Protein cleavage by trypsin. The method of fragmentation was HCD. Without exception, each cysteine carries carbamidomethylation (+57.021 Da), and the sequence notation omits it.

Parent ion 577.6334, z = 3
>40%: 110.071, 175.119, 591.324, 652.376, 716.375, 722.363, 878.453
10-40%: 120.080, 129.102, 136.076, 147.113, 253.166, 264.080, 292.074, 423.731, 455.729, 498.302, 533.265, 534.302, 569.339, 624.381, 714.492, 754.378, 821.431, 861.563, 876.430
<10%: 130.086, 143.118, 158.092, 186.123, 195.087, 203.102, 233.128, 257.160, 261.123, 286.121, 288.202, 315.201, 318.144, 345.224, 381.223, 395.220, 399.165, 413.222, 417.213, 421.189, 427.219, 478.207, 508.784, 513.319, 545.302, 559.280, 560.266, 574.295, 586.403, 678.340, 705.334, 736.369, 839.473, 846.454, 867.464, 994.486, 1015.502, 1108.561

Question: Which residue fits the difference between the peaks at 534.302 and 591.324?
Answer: For a gap of 57.022, the match is glycine (G), with residue mass 57.021.

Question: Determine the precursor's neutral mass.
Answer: By the relation M = (m/z − 1.00728) × 3, M is 1729.878 Da.

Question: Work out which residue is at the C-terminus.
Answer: It is arginine (R).

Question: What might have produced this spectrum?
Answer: IRIDAM(ox)HGVMGPYVR (99%)

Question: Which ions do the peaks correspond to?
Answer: 110.07 (imm H); 136.08 (imm Y); 158.09 (y1-NH3); 175.12 (y1); 195.09 (internal HG); 233.13 (internal PY-CO); 253.17 (b2-NH3); 257.16 (y2-NH3); 261.12 (internal PY); 286.12 (internal MGP); 318.14 (internal GPY); 417.21 (internal GPYV); 427.22 (b7++); 455.73 (b8++); 498.30 (b4); 534.30 (y4); 569.34 (b5); 574.30 (y5-NH3); 591.32 (y5); 652.38 (b6-CH4SO); 705.33 (y6-NH3); 716.38 (b6); 722.36 (y6); 821.43 (y7); 846.45 (b8-CH4SO); 878.45 (y8); 1015.50 (y9)

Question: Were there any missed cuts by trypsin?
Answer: 1; cleavage was missed after R2.

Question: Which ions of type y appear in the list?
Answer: y1, y4, y5, y6, y7, y8 and y9.